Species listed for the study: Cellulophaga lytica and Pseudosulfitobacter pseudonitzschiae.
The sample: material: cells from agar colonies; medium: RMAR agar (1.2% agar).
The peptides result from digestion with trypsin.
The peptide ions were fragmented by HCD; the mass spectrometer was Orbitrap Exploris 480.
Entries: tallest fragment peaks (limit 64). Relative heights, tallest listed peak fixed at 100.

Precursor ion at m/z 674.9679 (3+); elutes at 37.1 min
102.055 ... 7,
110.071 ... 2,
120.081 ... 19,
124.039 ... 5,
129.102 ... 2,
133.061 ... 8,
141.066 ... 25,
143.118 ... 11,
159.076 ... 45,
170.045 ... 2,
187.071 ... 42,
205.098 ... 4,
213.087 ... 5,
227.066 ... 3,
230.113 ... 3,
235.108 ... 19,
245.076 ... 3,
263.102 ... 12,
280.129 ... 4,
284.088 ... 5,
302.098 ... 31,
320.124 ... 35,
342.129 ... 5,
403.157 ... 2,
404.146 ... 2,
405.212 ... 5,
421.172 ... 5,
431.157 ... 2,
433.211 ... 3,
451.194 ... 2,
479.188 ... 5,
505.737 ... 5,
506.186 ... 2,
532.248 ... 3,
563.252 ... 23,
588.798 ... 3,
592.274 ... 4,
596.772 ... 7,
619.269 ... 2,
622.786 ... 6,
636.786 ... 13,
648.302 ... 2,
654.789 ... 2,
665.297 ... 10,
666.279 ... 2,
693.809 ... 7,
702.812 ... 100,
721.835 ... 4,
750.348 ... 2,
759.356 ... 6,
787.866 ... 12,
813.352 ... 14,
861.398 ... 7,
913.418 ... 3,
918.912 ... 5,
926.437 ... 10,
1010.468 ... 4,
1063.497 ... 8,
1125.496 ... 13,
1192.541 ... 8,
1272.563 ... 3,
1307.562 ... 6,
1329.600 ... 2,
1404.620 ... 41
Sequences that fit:
1) GEDFGIPDEHIRFDDFGG: 99%
Modifications: none
Chemical formula: C90H123N23O31
Theoretical neutral mass: 2021.8755 Da
Mass error: +3.1 ppm
Backbone bonds with an ion: 12 of 17
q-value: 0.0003
From protein: Na(+)-translocating NADH-quinone reductase subunit F (nqrF, F0RB60)
Position in protein: 418-435
Species: Cellulophaga lytica
Observed mass: 2021.882 Da
Fragment ions:
102.055: E immonium
110.071: H immonium
120.081: F immonium
133.061: y2
159.076: a2
187.071: b2
205.098: int. FG
213.087: int. PD
227.066: int. ED-H2O
235.108: int. DF-CO
245.076: int. ED
263.102: int. DF
280.129: y3
284.088: b3-H2O
302.098: b3
320.124: int. DFG
342.129: int. PDE
431.157: b4-H2O
433.211: int. DFGI
479.188: int. PDEH
506.186: b5
532.248: y9++
592.274: int. PDEHI
596.772: y10++
619.269: b6
693.809: y12-H2O++
702.812: y12++
750.348: y13-H2O++
759.356: y13++
787.866: y14++
813.352: y7
861.398: y15++
918.912: y16++
926.437: y8
1063.497: y9
1192.541: y10
1307.562: y11
1404.620: y12